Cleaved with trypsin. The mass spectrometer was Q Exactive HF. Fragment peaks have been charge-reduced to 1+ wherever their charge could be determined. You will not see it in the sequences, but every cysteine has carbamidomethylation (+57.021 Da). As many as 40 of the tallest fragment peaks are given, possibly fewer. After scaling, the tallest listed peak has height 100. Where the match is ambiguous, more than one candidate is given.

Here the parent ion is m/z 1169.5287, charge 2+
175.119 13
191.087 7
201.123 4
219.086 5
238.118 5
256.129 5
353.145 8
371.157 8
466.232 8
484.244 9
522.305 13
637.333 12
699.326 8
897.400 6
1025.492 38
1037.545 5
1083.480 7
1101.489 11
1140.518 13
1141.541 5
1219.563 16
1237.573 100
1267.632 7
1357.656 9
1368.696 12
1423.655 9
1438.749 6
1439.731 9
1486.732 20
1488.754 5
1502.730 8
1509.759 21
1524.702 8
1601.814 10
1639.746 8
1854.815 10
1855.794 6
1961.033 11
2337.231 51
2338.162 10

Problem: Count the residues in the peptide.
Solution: 21 residues.

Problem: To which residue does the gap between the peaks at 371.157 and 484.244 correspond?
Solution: The gap equals 113.087 and corresponds to leucine or isoleucine (L/I), which has a residue mass of 113.084.

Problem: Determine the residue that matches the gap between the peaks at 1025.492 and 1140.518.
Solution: Gap of 115.026 observed, consistent with residue mass 115.027 for asparagine (N) with deamidation.

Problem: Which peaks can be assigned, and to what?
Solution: y(1) +R (175.119); y(4) +SLF (522.305); y(5) +D (637.333); y(9) (1025.492); y(10) +N[Deamidated] (1140.518); y(11) +P (1237.573); y(12) +W (1423.655); y(13) +T (1524.702); y(16) +SQD (1854.815); b(4) (371.157); b(5) +L (484.244); b(7) +SQ (699.326); b(10) +DTW (1101.489); y(11)-18 (1219.563); b(4)-18 (353.145); b(5)-18 (466.232); b(9)-18 (897.400); b(10)-18 (1083.480); int LS (201.123); int PGT-18 (238.118); int PGT (256.129)

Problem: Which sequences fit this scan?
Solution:
1) DPGTLSQDTWPN[Deamidated]GTTEDSLFR (very high, 99%)